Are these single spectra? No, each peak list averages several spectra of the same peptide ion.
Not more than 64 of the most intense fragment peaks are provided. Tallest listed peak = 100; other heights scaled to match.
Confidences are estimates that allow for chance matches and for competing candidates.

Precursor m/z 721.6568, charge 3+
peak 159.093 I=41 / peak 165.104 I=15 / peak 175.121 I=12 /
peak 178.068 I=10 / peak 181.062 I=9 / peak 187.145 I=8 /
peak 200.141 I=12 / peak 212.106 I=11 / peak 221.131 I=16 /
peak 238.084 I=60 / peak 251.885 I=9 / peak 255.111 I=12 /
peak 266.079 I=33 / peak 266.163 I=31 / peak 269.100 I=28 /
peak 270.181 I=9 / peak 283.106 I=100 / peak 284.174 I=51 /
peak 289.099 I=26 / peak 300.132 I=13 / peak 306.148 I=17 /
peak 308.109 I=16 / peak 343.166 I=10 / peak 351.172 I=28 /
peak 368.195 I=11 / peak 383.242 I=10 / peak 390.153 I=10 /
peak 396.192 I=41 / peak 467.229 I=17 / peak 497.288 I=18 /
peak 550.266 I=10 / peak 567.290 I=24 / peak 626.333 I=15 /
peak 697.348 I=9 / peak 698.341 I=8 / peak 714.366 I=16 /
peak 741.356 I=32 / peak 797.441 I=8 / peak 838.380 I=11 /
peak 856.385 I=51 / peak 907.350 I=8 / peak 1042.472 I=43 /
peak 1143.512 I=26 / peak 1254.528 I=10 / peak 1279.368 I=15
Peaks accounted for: 159.093: Imm-W; 266.163: y2-H2O; 283.106: b2-NH3; 284.174: y2; 300.132: b2; 306.148: int(T[Carbamidomethyl]F); 343.166: int(ENV); 383.242: y3; 396.192: b3-NH3; 467.229: b4-NH3; 497.288: y4; 626.333: y5; 741.356: y6; 838.380: y7-H2O; 856.385: y7; 1042.472: y8; 1143.512: y9
Sequences that fit:
#1 [Carbamidomethyl]-QNLAT[Carbamidomethyl]FCQTWDDENVHK | confident
PTMs: carbamidomethylation on the N-terminus and carbamidomethylation on T5 | Calculated mass: 2161.9487 Da | Bonds covered: 9 of 16 | Residues the ladder does not order: Q1-N2, L3-Q8, H16-K17

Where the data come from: Taxon: Escherichia coli. The method of fragmentation was HCD.